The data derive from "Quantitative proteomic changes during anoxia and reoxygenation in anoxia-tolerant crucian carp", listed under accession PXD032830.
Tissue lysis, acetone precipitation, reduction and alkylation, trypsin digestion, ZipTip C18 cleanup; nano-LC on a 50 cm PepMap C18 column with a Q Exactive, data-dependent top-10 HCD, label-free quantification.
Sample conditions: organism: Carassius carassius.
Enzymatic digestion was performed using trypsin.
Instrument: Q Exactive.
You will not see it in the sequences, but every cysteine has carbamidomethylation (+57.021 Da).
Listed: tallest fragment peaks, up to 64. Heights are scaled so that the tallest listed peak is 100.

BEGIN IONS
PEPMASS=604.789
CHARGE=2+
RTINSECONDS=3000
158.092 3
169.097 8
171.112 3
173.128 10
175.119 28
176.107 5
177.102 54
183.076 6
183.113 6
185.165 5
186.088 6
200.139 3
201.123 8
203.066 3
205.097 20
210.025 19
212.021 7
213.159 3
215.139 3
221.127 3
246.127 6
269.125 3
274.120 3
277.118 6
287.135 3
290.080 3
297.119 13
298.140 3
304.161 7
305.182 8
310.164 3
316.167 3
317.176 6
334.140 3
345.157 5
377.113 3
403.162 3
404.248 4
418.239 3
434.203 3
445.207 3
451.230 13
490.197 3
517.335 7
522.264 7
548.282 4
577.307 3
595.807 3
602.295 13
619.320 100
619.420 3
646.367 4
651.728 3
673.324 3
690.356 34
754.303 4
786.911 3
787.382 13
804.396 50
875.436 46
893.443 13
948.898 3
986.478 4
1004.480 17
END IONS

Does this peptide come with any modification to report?
Nope.

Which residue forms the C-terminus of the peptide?
The residue is arginine (R).

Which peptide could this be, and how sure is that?
GFEANAPAFER (prob. 99%)

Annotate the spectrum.
158.092 y1-17; 169.097 AP internal; 175.119 y1; 177.102 a2; 186.088 AN internal; 205.097 b2; 277.118 FE internal; 287.135 y2-17; 304.161 y2; 310.164 y5^2+; 316.167 PAF internal; 334.140 b3; 434.203 y3-17; 445.207 PAFE internal; 451.230 y3; 522.264 y4; 602.295 y5-17; 619.320 y5; 673.324 y6-17; 690.356 y6; 804.396 y7; 875.436 y8; 986.478 y9-18; 1004.480 y9

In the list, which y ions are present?
y1, y2, y3, y4, y5, y6, y7, y8 and y9.

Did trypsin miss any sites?
It has none.